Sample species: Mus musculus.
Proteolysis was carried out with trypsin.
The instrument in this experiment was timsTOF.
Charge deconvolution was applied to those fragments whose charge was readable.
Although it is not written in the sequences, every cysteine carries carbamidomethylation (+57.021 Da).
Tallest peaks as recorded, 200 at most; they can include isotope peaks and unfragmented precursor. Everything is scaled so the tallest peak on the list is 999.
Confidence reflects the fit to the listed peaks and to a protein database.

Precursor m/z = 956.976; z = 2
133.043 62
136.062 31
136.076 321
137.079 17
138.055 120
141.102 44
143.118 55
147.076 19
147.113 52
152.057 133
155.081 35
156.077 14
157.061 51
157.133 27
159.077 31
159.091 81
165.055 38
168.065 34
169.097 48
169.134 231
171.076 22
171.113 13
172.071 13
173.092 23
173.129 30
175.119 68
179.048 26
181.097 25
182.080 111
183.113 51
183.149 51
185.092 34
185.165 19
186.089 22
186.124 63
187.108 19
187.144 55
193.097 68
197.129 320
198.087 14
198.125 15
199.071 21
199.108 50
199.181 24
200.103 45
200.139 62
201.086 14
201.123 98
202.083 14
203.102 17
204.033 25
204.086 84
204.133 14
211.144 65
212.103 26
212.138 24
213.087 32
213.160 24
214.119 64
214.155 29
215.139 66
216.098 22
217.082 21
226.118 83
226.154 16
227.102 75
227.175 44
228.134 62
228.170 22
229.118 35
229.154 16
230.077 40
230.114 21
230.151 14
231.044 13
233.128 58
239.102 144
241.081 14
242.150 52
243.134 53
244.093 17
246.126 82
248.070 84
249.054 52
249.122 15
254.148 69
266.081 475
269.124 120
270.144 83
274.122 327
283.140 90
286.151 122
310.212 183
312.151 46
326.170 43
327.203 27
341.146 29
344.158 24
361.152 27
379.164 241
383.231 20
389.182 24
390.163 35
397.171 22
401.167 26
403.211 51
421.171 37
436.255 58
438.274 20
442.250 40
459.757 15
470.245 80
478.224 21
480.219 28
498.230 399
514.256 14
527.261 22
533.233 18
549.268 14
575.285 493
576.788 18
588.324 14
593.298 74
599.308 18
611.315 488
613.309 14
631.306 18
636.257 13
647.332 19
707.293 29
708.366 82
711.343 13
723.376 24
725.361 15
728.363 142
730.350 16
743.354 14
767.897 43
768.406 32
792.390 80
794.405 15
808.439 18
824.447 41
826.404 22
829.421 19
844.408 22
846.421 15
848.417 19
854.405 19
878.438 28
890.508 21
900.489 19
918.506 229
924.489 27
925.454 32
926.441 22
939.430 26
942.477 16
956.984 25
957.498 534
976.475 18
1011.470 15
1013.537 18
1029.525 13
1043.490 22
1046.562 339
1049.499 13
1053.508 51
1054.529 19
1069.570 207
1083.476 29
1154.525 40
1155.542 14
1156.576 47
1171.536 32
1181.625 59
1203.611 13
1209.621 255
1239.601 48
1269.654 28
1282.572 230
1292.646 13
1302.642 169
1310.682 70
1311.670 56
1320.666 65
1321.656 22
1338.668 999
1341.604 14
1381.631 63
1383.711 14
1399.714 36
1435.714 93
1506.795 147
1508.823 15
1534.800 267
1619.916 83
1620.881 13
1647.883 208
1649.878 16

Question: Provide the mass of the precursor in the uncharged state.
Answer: Computed: 1911.937 Da. Method: (m/z − 1.00728) × 2.

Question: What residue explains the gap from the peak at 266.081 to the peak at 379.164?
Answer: Spacing 113.083 -> leucine or isoleucine (L/I), residue mass 113.084.

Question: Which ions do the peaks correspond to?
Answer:
266.081 → y2
379.164 → y3
575.285 → y5
1302.642 → y11
286.151 → b2
498.230 → b4
611.315 → b5
708.366 → b6
918.506 → b8
459.757 → b8 2+
1046.562 → b9
1209.621 → b10
1338.668 → b11
1435.714 → b12
1534.800 → b13
767.897 → b13 2+
1647.883 → b14
824.447 → b14 2+
248.070 → y2-H2O
361.152 → y3-H2O
269.124 → b2-NH3
480.219 → b4-H2O
593.298 → b5-H2O
900.489 → b8-H2O
1029.525 → b9-NH3
1320.666 → b11-H2O
890.508 → a8
1181.625 → a10
1310.682 → a11
1506.795 → a13
169.134 → internal PV-CO
183.149 → internal LP-CO
185.092 → internal PD-CO
185.165 → internal VL-CO
197.129 → internal PV
199.108 → internal EP-CO
201.123 → internal DL-CO
211.144 → internal LP
213.087 → internal PD
213.160 → internal VL
214.155 → internal IQ-CO
227.102 → internal EP
229.118 → internal DL
242.150 → internal IQ
246.126 → internal LC-CO
274.122 → internal LC
310.212 → internal PVL
326.170 → internal PDL
390.163 → internal YEP
421.171 → internal QYE
436.255 → internal PPIQ
470.245 → internal PVLC
631.306 → internal PIQYE
728.363 → internal PPIQYE
133.043 → imm(C(cam))
136.076 → imm(Y)
137.079 → imm(Y) isotope
768.406 → b13 2+ isotope

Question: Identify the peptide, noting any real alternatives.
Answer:
1) ERPDLPPIQYEPVLCS: 99%

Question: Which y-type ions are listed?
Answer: y2, y3, y5 and y11.

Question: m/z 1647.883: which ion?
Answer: m/z 1647.883 is labelled b14, which refers to the first 14 residues (ERPDLPPIQYEPVL), charge 1+.